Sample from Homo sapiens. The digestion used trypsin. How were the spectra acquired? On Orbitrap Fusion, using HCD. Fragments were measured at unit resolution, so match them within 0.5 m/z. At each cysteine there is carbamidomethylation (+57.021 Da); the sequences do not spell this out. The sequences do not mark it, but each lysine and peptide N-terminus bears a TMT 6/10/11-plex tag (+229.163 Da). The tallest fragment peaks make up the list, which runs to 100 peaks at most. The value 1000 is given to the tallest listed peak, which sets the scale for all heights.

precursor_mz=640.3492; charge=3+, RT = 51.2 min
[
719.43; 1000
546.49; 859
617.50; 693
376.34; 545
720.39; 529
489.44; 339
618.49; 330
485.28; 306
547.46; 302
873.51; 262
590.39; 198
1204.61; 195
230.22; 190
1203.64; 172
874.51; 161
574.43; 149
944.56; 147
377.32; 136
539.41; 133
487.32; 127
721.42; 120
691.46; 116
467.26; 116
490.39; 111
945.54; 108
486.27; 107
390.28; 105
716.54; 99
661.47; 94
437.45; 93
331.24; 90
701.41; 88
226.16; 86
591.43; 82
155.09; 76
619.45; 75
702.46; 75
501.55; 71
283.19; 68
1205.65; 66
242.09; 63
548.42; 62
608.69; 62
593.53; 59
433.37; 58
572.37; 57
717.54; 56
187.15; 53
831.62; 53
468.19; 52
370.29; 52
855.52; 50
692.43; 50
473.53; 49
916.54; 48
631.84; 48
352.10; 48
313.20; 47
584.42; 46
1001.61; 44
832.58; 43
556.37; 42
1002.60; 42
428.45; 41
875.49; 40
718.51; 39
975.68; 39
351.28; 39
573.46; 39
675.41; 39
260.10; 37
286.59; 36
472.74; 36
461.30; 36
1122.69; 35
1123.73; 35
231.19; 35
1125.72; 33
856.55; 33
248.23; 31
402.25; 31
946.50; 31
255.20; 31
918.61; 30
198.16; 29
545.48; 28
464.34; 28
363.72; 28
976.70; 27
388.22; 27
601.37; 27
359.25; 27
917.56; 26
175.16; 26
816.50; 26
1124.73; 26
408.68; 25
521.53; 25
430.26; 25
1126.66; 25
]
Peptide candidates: {"CVTEPGAGSDVAGIK": "99%"}
Mass error: +1.2 ppm
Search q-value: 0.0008
Protein match: Medium-chain specific acyl-CoA dehydrogenase, mitochondrial (ACADM, P11310)
Specificity: one end was not made by the enzyme
Stretches of unproven order: V2-T3
Labelled peaks: 376.34 -> y1+, 377.32 -> y1+ M+1, 390.28 -> b1+, 437.45 -> b6++, 461.30 -> a2+, 489.44 -> y2+, 490.39 -> y2+ M+1, 546.49 -> y3+, 547.46 -> y3+ M+1, 572.37 -> b3-H2O+, 590.39 -> b3+, 591.43 -> b3+ M+1, 617.50 -> y4+, 618.49 -> y4+ M+1, 691.46 -> a4+, 701.41 -> b4-H2O+, 716.54 -> y5+, 717.54 -> y5+ M+1, 719.43 -> b4+, 720.39 -> b4+ M+1, 816.50 -> b5+, 831.62 -> y6+, 855.52 -> b6-H2O+, 856.55 -> b6-H2O+ M+1, 873.51 -> b6+, 874.51 -> b6+ M+1, 918.61 -> y7+, 944.56 -> b7+, 945.54 -> b7+ M+1, 975.68 -> y8+, 976.70 -> y8+ M+1, 1001.61 -> b8+, 1203.64 -> b10+